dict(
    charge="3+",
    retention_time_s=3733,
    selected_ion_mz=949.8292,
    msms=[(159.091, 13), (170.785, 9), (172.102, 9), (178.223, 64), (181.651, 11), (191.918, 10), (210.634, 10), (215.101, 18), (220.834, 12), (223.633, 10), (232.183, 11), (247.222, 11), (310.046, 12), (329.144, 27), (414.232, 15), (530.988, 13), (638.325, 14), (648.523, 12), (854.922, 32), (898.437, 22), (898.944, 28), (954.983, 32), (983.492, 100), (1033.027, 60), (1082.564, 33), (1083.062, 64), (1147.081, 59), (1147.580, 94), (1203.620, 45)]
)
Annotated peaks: y18(2+) at 983.492 | y21(2+)+i at 1147.580 | y20(2+)+i at 1083.062 | y19(2+) at 1033.027 | y21(2+) at 1147.081 | y22(2+) at 1203.620 | y20(2+) at 1082.564 | y15(2+) at 854.922 | y17(2+) at 954.983 | y16(2+)+i at 898.944 | b3 at 329.144 | y16(2+) at 898.437 | b2 at 215.101 | y11(2+) at 638.325
Candidate peptides: {"VDNLLEVVGLSGFQTRYPNQLSGGQR": "90%"}
Matched intensity: 74%; Cleavages seen: 11 of 25; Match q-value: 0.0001; Organism: Mycolicibacterium smegmatis; Precursor neutral mass: 2846.466 Da

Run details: Sample organism: Mycolicibacterium smegmatis. The peptides come from proteins digested with trypsin. Data were collected with HCD fragmentation on Orbitrap Fusion Lumos.